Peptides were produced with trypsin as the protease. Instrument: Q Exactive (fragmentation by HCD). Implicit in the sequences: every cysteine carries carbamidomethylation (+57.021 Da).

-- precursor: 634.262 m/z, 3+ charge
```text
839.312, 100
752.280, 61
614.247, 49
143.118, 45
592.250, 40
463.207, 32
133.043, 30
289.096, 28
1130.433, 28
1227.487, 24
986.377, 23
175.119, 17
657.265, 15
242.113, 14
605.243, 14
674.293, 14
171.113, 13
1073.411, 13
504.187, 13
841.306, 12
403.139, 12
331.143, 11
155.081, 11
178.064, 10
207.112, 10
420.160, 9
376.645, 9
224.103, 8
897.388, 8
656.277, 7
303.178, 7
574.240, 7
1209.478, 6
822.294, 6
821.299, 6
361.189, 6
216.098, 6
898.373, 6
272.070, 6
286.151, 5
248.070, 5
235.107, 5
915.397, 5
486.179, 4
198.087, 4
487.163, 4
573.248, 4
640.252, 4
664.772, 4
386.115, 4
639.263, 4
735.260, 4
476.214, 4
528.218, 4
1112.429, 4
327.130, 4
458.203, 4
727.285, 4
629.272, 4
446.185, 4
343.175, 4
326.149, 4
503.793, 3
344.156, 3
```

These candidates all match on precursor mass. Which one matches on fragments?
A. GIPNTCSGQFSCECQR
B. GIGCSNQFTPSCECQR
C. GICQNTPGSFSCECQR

C, i.e. GICQNTPGSFSCECQR. The number of matched b and y ions is 11 for A, 9 for B and 19 for C.

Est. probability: 0.99
Marked peaks: 175.119 y1 | 303.178 y2 | 463.207 y3 | 592.250 y4 | 752.280 y5 | 376.645 y5 2+ | 839.312 y6 | 420.160 y6 2+ | 986.377 y7 | 1073.411 y8 | 1130.433 y9 | 1227.487 y10 | 614.247 y10 2+ | 664.772 y11 2+ | 171.113 b2 | 331.143 b3 | 573.248 b5 | 674.293 b6 | 915.397 b9 | 286.151 y2-NH3 | 446.185 y3-NH3 | 574.240 y4-H2O | 735.260 y5-NH3 | 821.299 y6-H2O | 1112.429 y9-H2O | 1209.478 y10-H2O | 605.243 y10-H2O 2+ | 656.277 b6-H2O | 657.265 b6-NH3 | 897.388 b9-H2O | 898.373 b9-NH3 | 143.118 a2 | 155.081 internal PG | 198.087 internal NT-H2O | 207.112 internal SF-CO | 216.098 internal NT | 224.103 internal PGS-H2O | 235.107 internal SF | 242.113 internal PGS | 248.070 internal SC | 289.096 internal CQ | 344.156 internal QNT | 403.139 internal CQN | 476.214 internal PGSFS | 504.187 internal CQNT | 133.043 C(cam) immonium